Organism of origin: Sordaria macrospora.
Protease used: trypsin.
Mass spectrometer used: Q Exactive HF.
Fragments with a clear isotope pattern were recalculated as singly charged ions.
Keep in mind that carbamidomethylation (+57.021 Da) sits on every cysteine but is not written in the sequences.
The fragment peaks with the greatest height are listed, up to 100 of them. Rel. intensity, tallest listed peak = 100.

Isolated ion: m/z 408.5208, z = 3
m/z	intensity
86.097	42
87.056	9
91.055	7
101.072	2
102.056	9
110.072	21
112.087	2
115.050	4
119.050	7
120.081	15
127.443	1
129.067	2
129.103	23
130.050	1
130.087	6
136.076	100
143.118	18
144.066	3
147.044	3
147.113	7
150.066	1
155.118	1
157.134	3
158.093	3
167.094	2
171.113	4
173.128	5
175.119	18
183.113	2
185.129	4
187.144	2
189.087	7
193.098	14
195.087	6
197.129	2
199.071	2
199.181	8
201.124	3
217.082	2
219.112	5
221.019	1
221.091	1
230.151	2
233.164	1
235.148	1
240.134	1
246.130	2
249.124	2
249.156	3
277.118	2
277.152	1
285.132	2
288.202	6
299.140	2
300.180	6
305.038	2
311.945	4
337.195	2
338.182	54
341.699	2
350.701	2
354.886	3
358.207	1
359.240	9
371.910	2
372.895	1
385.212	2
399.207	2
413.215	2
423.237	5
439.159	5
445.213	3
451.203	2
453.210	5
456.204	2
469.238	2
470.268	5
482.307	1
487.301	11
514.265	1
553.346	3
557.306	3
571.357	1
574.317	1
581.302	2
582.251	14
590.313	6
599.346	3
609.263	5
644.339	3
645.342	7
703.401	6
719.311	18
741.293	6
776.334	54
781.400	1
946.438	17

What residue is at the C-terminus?
R (arginine).

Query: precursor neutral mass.
Computed: 1222.541 Da. Method: (m/z − 1.00728) × 3.

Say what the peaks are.
y1+ +R (175.119), y2+ +Y (338.182), y3+ +D (453.210), y4+ +E (582.251), y5+ +H (719.311), y6+ +G (776.334), y7++ +I (445.213), y8+ +G (946.438), b2+ +GG (115.050), y1-NH3+ (158.093), a2+ (87.056), GI-CO internal (143.118), GH-CO internal (167.094), GI internal (171.113), GY-CO internal (193.098), GH internal (195.087), GY internal (221.091), GHED internal (439.159), imm(L/I) (86.097), imm(E) (102.056), imm(H) (110.072), imm(R-NH3) (112.087), imm(Y) (136.076)

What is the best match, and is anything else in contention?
{"GGYGIGHEDYR": "secure, 99%"}

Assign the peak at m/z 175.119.
The signal at m/z 175.119 corresponds to y1+, namely the last residue (R), charge 1+.